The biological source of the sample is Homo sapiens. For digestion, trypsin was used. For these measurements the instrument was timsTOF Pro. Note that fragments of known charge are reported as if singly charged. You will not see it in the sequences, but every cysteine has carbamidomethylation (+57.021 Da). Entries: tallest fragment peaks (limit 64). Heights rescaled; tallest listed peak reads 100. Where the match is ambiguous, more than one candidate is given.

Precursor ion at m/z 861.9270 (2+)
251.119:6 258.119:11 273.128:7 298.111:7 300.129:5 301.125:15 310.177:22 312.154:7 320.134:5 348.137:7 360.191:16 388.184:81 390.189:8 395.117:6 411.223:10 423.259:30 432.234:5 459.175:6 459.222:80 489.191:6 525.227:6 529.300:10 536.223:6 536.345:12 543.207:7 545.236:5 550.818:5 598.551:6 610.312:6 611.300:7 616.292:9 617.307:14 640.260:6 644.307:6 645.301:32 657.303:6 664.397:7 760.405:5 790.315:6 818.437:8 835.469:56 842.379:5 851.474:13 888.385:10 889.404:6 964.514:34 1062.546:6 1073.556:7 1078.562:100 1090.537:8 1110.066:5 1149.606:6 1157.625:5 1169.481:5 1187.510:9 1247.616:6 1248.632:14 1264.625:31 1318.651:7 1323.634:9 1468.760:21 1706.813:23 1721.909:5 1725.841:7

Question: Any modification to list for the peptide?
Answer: Yes, cyclisation to pyroglutamate on the N-terminus.

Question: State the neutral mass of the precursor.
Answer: The calculation (m/z − 1.00728) × 2 returns 1721.839 Da.

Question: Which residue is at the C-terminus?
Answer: Lysine, written K.

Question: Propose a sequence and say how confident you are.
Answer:
  [Gln->pyro-Glu]-QLYAWNEGNQIIYK (prob. 99%)

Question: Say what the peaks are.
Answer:
| m/z | ion |
|---|---|
| 310.177 | y2 |
| 423.259 | y3 |
| 536.345 | y4 |
| 664.397 | y5 |
| 835.469 | y7 |
| 964.514 | y8 |
| 1078.562 | y9 |
| 1264.625 | y10 |
| 388.184 | b3 |
| 459.222 | b4 |
| 645.301 | b5 |
| 888.385 | b7 |
| 1187.510 | b10 |
| 818.437 | y7-NH3 |
| 1247.616 | y10-NH3 |
| 1318.651 | y11-NH3 |
| 1169.481 | b10-H2O |
| 360.191 | a3 |
| 617.307 | a5 |
| 300.129 | internal-GNQ |

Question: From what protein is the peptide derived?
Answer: Olfactomedin-like protein 1 (OLFML1, Q6UWY5), residues 379 to 392.